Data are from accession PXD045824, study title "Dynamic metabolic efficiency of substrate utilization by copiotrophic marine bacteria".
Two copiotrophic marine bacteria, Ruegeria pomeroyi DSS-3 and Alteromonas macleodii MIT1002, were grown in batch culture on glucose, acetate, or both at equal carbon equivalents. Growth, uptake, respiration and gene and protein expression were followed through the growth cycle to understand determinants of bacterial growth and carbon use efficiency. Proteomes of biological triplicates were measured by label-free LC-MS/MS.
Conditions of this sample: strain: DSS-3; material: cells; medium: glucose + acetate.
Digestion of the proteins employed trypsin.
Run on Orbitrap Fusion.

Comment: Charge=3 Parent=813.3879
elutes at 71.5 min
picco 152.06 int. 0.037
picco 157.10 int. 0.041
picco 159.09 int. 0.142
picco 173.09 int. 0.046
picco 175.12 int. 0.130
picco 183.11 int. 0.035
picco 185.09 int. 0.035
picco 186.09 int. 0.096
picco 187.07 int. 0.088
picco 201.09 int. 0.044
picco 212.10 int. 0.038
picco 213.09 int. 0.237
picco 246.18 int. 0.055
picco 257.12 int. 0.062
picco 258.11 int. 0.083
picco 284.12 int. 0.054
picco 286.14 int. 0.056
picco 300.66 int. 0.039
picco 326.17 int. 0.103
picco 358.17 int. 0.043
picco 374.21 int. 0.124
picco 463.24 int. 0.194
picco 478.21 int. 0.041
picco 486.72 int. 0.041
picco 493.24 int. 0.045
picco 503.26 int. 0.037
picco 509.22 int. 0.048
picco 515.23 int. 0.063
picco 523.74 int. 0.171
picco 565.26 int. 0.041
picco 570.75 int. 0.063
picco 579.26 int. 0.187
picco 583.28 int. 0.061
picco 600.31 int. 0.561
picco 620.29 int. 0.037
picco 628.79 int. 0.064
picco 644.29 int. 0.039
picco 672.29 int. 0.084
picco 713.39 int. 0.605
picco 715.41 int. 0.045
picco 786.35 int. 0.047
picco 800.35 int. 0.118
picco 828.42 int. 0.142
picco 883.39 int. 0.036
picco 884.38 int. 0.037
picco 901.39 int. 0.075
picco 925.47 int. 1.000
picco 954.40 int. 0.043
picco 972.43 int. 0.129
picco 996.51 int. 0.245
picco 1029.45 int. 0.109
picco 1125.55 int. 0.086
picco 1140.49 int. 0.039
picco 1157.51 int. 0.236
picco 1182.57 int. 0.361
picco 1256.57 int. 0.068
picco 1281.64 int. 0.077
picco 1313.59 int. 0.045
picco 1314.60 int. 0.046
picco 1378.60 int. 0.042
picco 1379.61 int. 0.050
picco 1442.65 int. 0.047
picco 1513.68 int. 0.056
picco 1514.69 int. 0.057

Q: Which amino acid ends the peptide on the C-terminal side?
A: Arginine, i.e. R.

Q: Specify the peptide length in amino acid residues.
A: 22 residues long.

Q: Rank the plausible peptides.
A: {"WGQHYQTAGQVGEAPDLPEAQR": "99%"}

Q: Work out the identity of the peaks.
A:
- y1 +R, 175.12
- y3 +AQ, 374.21
- y4 +E, 503.26
- y5 +P, 600.31
- y5^2, 300.66
- y6 +L, 713.39
- y7 +D, 828.42
- y8 +P, 925.47
- y8^2, 463.24
- y9 +A, 996.51
- y10 +E, 1125.55
- y11 +G, 1182.57
- y12 +V, 1281.64
- b4, 509.22
- b5 +Y, 672.29
- b6 +Q, 800.35
- b7 +T, 901.39
- b8 +A, 972.43
- b8^2, 486.72
- b9 +G, 1029.45
- b9^2, 515.23
- b10 +Q, 1157.51
- b10^2, 579.26
- b11 +V, 1256.57
- b11^2, 628.79
- b12 +G, 1313.59
- b13 +E, 1442.65
- b14 +A, 1513.68
- y5-NH3, 583.28
- b7-H2O, 883.39
- b10-NH3, 1140.49
- b10-NH3^2, 570.75
- b11-NH3^2, 620.29
- a5, 644.29
- internal VG, 157.10
- internal TA, 173.09
- internal PD-CO, 185.09
- internal GQ, 186.09
- internal GE, 187.07
- internal EA, 201.09
- internal PD, 213.09
- internal AGQ, 257.12
- internal GEA, 258.11
- internal APD, 284.12
- internal VGE, 286.14
- internal PDL, 326.17
- internal QTAG, 358.17
- imm. W, 159.09
- b12 iso1, 1314.60
- b14 iso1, 1514.69

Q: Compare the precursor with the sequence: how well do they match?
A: With a calculated m/z of 813.3876, the error comes to +0.3 ppm.

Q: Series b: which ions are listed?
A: b4, b5, b6, b7, b8, b9, b10, b11, b12, b13 and b14.

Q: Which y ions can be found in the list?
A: y1, y3, y4, y5, y6, y7, y8, y9, y10, y11 and y12.

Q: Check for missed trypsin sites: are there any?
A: Zero.